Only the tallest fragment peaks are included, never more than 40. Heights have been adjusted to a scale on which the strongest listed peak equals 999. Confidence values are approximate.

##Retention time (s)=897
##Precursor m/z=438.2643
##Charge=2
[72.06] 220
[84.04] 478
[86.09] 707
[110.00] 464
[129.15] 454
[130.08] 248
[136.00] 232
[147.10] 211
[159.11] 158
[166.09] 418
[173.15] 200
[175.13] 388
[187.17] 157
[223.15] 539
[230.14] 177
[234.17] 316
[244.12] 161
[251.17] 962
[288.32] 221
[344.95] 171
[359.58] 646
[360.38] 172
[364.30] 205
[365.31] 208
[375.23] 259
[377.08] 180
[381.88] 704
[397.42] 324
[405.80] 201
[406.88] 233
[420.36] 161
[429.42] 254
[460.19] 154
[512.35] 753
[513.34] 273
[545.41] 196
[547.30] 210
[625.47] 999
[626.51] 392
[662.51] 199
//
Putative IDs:
  LHLHSIR 0.99
Formula: C39H66N14O9
Calculated monoisotopic mass: 874.5137 Da
Error: +0.4 ppm
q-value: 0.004
Precursor neutral mass: 874.514 Da
Residues the ladder does not order: none
Ion assignments: imm H at 110.00, y1 at 175.13, a2 at 223.15, b2 at 251.17, y2 at 288.32, b3 at 364.30, y3 at 375.23, y6^2+ at 381.88, p-18^2+ at 429.42, y4 at 512.35, y4 13C at 513.34, y5 at 625.47, y5 13C at 626.51

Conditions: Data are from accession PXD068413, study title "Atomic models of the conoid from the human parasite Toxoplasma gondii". Derived from Toxoplasma gondii. Digestion: trypsin. Spectrometer: Orbitrap Eclipse. Low-resolution MS/MS; allow 0.5 m/z on fragment masses.